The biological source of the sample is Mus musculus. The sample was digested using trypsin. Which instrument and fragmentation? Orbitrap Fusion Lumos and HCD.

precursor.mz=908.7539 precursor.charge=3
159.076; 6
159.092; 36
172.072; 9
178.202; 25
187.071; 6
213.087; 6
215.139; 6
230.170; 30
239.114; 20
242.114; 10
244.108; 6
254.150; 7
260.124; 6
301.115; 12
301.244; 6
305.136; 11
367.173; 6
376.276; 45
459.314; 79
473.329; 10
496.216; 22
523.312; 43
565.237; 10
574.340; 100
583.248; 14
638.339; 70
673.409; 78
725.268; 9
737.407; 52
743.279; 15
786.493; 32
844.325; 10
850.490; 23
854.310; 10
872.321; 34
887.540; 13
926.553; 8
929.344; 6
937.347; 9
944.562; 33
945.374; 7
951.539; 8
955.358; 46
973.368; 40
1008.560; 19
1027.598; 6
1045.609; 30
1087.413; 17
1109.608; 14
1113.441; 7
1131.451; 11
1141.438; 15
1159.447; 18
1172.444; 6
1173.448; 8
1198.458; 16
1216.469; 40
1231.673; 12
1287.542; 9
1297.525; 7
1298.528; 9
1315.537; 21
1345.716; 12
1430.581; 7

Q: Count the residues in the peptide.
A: Length: 22 residues.

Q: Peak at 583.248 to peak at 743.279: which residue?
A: That is a gap of 160.031, so it matches cysteine (C) with carbamidomethylation (residue mass 160.031).

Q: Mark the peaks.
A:
mz,ion
376.276,y1
523.312,y2
638.339,y3
737.407,y4
850.490,y5
951.539,y6
1008.560,y7
1109.608,y8
239.114,b2
367.173,b3
496.216,b4
583.248,b5
743.279,b6
872.321,b7
973.368,b8
1159.447,b9
1216.469,b10
1315.537,b11
459.314,y2-64
574.340,y3-64
673.409,y4-64
786.493,y5-64
887.540,y6-64
944.562,y7-64
1045.609,y8-64
1231.673,y10-64
1345.716,y11-64
565.237,b5-18
725.268,b6-18
854.310,b7-18
955.358,b8-18
1141.438,b9-18
1198.458,b10-18
1297.525,b11-18
844.325,a7
945.374,a8
1131.451,a9
1287.542,a11
159.076,internal TG
172.072,internal NG
187.071,internal GE
215.139,internal TL
242.114,internal TGT-18
244.108,internal WG
260.124,internal TGT
301.115,internal NGE
159.092,immonium W
230.170,whole tag
1298.528,b11-18 isotope

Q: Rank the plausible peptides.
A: {"HTQESC[+57.0215]ETWGVNGETGTLVDM[+15.9949]K[+229.1629]": "99%"}

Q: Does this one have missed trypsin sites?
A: None were missed.